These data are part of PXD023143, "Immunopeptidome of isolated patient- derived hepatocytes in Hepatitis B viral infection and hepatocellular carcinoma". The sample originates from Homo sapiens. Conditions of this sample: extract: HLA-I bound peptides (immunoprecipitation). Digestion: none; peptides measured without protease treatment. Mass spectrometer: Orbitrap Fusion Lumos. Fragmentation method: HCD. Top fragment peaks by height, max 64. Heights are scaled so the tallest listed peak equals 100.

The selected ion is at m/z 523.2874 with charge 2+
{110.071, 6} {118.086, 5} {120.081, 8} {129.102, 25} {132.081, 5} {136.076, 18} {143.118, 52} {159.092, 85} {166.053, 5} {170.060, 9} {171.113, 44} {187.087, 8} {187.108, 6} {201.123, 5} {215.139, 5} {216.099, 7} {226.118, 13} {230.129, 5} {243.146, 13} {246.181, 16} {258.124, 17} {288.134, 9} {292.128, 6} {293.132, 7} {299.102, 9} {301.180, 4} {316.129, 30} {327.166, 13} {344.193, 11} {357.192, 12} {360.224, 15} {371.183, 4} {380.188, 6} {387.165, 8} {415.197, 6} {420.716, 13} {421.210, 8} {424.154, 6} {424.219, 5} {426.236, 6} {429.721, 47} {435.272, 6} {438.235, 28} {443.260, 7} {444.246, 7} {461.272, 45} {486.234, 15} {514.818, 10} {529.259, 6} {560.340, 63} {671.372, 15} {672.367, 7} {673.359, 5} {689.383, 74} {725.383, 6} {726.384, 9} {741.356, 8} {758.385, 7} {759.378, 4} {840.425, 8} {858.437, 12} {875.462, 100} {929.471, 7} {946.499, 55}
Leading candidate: VAWEVTNKV
Assignment confidence: 0.99
Elemental formula: C48H76N12O14
Calculated monoisotopic mass: 1044.5604 Da
Precursor mass error: -0.1 ppm
Share of listed intensity explained: 75%
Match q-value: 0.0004
Protein: Glycogen [starch] synthase, liver (GYS2, P54840)
Order not shown by the fragments: none
Peak annotations: 118.086 -> y1, 143.118 -> a2, 159.092 -> imm(W), 171.113 -> b2, 201.123 -> VT internal, 216.099 -> TN internal, 230.129 -> AW-CO internal, 243.146 -> NK internal, 246.181 -> y2, 258.124 -> AW internal, 288.134 -> WE-CO internal, 316.129 -> WE internal, 344.193 -> TNK internal, 357.192 -> b3, 360.224 -> y3, 387.165 -> AWE internal, 415.197 -> WEV internal, 429.721 -> y7-NH3^2+, 438.235 -> y7^2+, 443.260 -> y4-H2O, 444.246 -> y4-NH3, 461.272 -> y4, 486.234 -> b4, 560.340 -> y5, 671.372 -> y6-H2O, 689.383 -> y6, 858.437 -> y7-NH3, 875.462 -> y7, 929.471 -> y8-NH3, 946.499 -> y8